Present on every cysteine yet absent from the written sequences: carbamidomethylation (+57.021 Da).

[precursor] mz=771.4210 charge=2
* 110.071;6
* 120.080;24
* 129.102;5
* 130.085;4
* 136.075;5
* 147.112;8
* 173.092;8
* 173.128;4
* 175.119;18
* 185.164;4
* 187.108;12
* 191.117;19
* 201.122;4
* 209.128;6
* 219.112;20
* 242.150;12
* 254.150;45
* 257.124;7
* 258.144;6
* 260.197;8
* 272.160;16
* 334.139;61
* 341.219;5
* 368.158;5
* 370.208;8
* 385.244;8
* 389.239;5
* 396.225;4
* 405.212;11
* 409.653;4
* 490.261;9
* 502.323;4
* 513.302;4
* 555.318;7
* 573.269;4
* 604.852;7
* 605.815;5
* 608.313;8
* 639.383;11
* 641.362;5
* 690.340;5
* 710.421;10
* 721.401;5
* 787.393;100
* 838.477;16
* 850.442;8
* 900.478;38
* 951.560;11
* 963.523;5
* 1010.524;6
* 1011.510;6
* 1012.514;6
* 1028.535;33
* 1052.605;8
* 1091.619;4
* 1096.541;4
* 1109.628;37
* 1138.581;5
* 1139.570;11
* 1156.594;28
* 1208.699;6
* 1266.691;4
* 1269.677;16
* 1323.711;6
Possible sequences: {"FADVGTIQAHIELK": "near certain"}
PTMs: none
Formula: C70H112N18O21
Theoretical neutral mass: 1540.8249 Da
Error: +1.6 ppm
Cleavages seen: 12 of 13
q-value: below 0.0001
Organism: Prevotella intermedia
Order not fixed by the main ion series: F1-A2
What each peak is:
- 110.071: imm(H)
- 120.080: imm(F)
- 129.102: y1-H2O
- 130.085: y1-NH3
- 147.112: y1
- 191.117: a2
- 219.112: b2
- 258.144: internal VGT
- 260.197: y2
- 334.139: b3
- 389.239: y3
- 502.323: y4
- 555.318: y10++
- 573.269: b6-H2O
- 604.852: y11++
- 639.383: y5
- 710.421: y6
- 838.477: y7
- 951.560: y8
- 1052.605: y9
- 1091.619: y10-H2O
- 1109.628: y10
- 1208.699: y11
Likely also present: ATVLQQLPAESIDR (2+), giving b2 173.092, y1 175.119, b3 272.160, b4 385.244, y4 490.261, b5 513.302, b6 641.362, y6 690.340, y7 787.393, y8 900.478, y9 1028.535, y10 1156.594, y11 1269.677

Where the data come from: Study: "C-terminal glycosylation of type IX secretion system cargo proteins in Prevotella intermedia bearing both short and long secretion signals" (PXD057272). The sample is from Prevotella intermedia ATCC 25611 = DSM 20706. Sample conditions: strain: ATCC 25611; medium: brain-heart infusion and tryptic soy broth with hemin, vitamin K and cysteine; time: 24 h growth. Proteins were proteolysed with trypsin. Source instrument: Orbitrap Fusion Lumos.